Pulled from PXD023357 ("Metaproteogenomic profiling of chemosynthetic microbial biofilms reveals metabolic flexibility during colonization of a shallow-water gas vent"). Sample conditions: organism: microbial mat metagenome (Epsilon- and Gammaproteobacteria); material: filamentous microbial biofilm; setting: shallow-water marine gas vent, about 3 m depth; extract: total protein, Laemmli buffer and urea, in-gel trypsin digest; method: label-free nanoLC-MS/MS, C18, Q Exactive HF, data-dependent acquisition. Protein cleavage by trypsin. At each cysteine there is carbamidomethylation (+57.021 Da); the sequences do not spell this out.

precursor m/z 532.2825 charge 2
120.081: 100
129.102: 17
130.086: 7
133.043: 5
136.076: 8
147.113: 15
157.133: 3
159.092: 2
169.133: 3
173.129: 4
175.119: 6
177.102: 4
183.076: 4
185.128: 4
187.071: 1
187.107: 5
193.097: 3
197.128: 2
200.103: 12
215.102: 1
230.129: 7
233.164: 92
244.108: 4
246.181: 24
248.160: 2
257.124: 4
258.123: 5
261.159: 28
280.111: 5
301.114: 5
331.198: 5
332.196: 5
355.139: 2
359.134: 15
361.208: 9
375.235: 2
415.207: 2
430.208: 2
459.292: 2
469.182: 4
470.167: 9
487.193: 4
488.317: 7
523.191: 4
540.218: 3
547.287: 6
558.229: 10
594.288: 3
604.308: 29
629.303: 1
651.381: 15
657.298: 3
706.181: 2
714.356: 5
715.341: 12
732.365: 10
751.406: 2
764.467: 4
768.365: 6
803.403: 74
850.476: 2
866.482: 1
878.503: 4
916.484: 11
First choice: FIAQGWDVK (confidence 50%); or FLAQGWDVK (confidence 50%)
These differ only by I and L, which have the same mass.
Peaks accounted for (best match): 120.081 -> imm(F); 129.102 -> y1-H2O; 130.086 -> y1-NH3; 147.113 -> y1; 157.133 -> int. IA-CO; 159.092 -> imm(W); 185.128 -> int. IA; 187.107 -> int. DV-CO; 200.103 -> int. AQ; 215.102 -> int. DV; 233.164 -> a2; 244.108 -> int. GW; 246.181 -> y2; 257.124 -> int. AQG; 261.159 -> b2; 332.196 -> b3; 359.134 -> int. GWD; 361.208 -> y3; 487.193 -> int. QGWD; 547.287 -> y4; 604.308 -> y5; 714.356 -> y6-H2O; 715.341 -> y6-NH3; 732.365 -> y6; 803.403 -> y7; 916.484 -> y8